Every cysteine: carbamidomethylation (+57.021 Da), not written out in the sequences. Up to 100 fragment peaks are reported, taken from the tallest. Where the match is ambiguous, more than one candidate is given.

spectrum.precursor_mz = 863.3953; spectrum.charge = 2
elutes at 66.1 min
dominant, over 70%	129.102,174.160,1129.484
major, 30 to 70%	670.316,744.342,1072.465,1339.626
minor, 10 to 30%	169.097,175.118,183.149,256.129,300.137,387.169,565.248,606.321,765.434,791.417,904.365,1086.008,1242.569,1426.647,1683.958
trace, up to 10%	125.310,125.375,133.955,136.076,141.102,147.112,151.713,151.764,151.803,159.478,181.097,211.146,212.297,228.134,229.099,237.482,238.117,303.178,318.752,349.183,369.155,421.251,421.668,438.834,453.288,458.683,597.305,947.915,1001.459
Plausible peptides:
#1 MPASPLGPACPSAGCPR [very strong]
Elemental formula: C71H116N22O22S3
Precursor mass error: -2.1 ppm
Protein match: Solute carrier family 15 member 3 (SLC15A3, Q8IY34)
Position in protein: 134-150
Species: Homo sapiens
Peptide ends: one end was not made by the enzyme
Fragment ions:
ion	m/z
internal-PA-CO	141.102
internal-PA	169.097
y1	175.118
internal-PL-CO	183.149
internal-PL	211.146
b2	229.099
internal-PAS-H2O	238.117
internal-PAS	256.129
b3	300.137
b4-H2O	369.155
b4	387.169
y11++	565.248
b6	597.305
y13++	670.316
y7	744.342
y8	904.365
y10	1072.465
y11	1129.484
y12	1242.569
y13	1339.626
y14	1426.647

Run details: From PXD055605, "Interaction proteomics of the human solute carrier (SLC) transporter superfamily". The sample was taken from Homo sapiens. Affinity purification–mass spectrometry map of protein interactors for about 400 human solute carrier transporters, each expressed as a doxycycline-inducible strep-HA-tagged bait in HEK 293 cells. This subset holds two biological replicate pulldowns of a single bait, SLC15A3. Doxycycline-induced (1 µg/mL, 24 h) tagged SLC in HEK 293 cells; NP-40 lysis, StrepTactin pulldown, SDS elution, SP3 trypsin/Lys-C digestion, C18 stage-tip; label-free nano-LC-MS/MS on Q Exactive with 50 cm C18 column. Experimental condition: strain: HEK 293 Jump In T-REx; material: cells; genotype: overexpression of strep-HA-tagged SLC15A3; treatment: doxycycline induction; dose: 1 µg/mL doxycycline; time: 24 h induction; medium: high-glucose DMEM with 10% FBS; extract: StrepTactin affinity purification. Digestion: trypsin. Fragment spectra were generated by HCD and measured on Q Exactive.